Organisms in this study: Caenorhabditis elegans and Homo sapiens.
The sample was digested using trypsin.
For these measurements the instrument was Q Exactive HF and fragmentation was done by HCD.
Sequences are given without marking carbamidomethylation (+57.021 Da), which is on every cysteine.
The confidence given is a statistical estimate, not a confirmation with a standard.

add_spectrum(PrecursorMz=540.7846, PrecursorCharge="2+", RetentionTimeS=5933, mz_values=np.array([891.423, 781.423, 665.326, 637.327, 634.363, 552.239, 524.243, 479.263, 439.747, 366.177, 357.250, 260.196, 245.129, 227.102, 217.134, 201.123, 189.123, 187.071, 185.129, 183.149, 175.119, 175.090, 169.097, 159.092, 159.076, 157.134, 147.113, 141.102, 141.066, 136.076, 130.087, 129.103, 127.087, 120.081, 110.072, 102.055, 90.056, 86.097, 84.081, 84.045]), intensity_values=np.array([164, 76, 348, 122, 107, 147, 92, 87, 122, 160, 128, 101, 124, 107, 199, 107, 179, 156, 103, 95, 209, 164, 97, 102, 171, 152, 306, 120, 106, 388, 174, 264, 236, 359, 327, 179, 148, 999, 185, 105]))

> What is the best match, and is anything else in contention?
AMPFVQM[+15.9949]IK
Assignment confidence: confident

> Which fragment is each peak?
84.045: imm(Q-NH3), 84.081: imm(K-NH3), 86.097: imm(L/I), 120.081: imm(F), 129.103: y1-H2O, 130.087: y1-NH3, 147.113: y1, 175.090: a2, 260.196: y2, 439.747: y7++, 634.363: y5, 781.423: y6

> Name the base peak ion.
m/z: 86.097 | Ion: imm(L/I) | Description: the immonium ion of leucine or isoleucine